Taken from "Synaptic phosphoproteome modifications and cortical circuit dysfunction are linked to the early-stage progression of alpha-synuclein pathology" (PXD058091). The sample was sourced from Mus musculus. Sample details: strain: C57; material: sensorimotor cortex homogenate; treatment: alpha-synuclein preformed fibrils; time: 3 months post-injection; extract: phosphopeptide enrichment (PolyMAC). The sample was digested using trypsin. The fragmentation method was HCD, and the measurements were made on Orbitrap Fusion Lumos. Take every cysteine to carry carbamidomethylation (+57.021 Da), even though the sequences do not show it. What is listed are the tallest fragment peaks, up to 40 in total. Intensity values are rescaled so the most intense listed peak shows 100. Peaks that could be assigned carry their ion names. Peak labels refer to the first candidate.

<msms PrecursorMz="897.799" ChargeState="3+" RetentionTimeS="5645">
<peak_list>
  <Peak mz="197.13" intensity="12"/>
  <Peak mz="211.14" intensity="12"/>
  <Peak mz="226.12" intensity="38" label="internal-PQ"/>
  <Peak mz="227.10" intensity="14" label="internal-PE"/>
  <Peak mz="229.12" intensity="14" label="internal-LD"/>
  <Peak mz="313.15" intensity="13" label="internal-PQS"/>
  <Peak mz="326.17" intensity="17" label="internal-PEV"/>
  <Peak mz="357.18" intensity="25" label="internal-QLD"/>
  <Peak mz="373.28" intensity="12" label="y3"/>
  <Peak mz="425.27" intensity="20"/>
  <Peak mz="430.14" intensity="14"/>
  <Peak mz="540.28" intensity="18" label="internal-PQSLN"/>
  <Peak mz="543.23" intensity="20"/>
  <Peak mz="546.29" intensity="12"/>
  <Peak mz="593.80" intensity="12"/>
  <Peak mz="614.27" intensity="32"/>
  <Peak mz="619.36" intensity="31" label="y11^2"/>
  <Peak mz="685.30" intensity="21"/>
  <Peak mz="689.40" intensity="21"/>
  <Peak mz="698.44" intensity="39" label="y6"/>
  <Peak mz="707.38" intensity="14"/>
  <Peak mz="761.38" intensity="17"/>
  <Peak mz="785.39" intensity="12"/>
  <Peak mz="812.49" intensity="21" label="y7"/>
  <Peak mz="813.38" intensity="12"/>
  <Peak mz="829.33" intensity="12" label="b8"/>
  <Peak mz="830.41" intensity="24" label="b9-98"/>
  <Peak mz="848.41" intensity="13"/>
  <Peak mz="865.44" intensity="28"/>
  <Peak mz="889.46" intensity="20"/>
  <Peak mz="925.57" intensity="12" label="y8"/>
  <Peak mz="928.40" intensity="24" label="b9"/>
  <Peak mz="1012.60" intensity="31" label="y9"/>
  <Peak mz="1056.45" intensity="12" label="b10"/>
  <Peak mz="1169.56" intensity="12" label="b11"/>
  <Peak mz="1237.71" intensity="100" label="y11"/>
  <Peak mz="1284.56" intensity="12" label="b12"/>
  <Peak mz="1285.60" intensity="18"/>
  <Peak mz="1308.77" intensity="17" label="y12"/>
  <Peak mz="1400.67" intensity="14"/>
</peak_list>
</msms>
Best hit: QQGPS(ph)PPGVQLDVAPQSLNPEVLLK (confidence 99%)
Molecular formula: C116H192N31O40P
Cleavages seen: 12 of 24
Source protein: Bcl-2-like protein 13 (Bcl2l13, P59017)
Position in protein: 31-55
Observed mass: 2690.375 Da
Stretches of unproven order: Q1-G8, P15-Q16, P20-V22, L23-K25